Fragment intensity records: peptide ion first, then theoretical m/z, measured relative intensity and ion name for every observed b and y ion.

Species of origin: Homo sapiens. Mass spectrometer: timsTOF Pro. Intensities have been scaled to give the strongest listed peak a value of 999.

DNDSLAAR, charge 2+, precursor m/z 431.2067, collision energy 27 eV
(317.193 852) [y3+]
(430.277 876) [y4+]
(517.309 573) [y5+]
(632.336 999) [y6+]
(746.379 508) [y7+]

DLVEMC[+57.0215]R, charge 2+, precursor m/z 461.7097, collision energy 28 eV
(335.150 443) [y2+]
(466.190 808) [y3+]
(595.233 365) [y4+]
(694.301 999) [y5+]
(807.385 294) [y6+]

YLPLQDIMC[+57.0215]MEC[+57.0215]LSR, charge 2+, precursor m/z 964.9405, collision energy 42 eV
(277.155 999) [b2+]
(374.207 999) [b3+]
(487.292 690) [b4+]
(535.266 592) [y4+]
(615.350 592) [b5+]
(664.308 681) [y5+]
(730.377 248) [b6+]
(795.349 690) [y6+]
(974.502 495) [b8+]
(1086.420 530) [y8+]
(1314.531 451) [y10+]

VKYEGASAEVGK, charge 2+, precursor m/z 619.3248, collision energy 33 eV
(303.203 878) [y3+]
(391.234 589) [b3+]
(503.282 544) [y5+]
(648.335 340) [b6+]
(661.352 557) [y7+]
(718.373 999) [y8+]
(735.367 243) [b7+]
(847.416 333) [y9+]
(935.447 333) [b9+]
(1010.479 596) [y10+]

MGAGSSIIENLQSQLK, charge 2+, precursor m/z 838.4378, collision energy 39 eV
(475.287 487) [y4+]
(603.346 777) [y5+]
(716.430 512) [y6+]
(830.473 196) [y7+]
(959.516 692) [y8+]
(960.445 555) [b10+]
(1072.600 879) [y9+]
(1073.530 555) [b11+]
(1185.684 341) [y10+]
(1272.716 999) [y11+]

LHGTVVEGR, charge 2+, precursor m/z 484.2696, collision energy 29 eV
(251.150 445) [b2+]
(308.172 389) [b3+]
(460.251 545) [y4+]
(508.288 342) [b5+]
(559.320 281) [y5+]
(660.367 649) [y6+]
(717.389 999) [y7+]
(854.448 394) [y8+]

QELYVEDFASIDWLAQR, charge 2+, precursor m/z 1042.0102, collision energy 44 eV
(258.108 630) [b2+]
(371.193 637) [b3+]
(374.215 764) [y3+]
(487.299 771) [y4+]
(534.256 999) [b4+]
(633.324 375) [b5+]
(673.378 442) [y5+]
(788.405 577) [y6+]
(877.394 691) [b7+]
(901.489 409) [y7+]
(988.521 449) [y8+]
(1024.462 309) [b8+]
(1059.558 684) [y9+]
(1095.499 516) [b9+]
(1182.531 550) [b10+]
(1206.627 168) [y10+]
(1321.654 563) [y11+]
(1450.696 342) [y12+]
(1549.765 268) [y13+]

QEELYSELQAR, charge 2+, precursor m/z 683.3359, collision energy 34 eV
(374.215 999) [y3+]
(387.151 737) [b3+]
(487.299 645) [y4+]
(616.341 942) [y5+]
(663.298 453) [b5+]
(703.373 460) [y6+]
(866.437 999) [y7+]
(979.521 524) [y8+]
(1108.563 283) [y9+]

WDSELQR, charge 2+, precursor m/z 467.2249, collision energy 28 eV
(302.114 340) [b2+]
(303.178 420) [y2+]
(416.262 380) [y3+]
(545.304 358) [y4+]
(631.272 354) [b5+]
(632.336 557) [y5+]
(747.363 999) [y6+]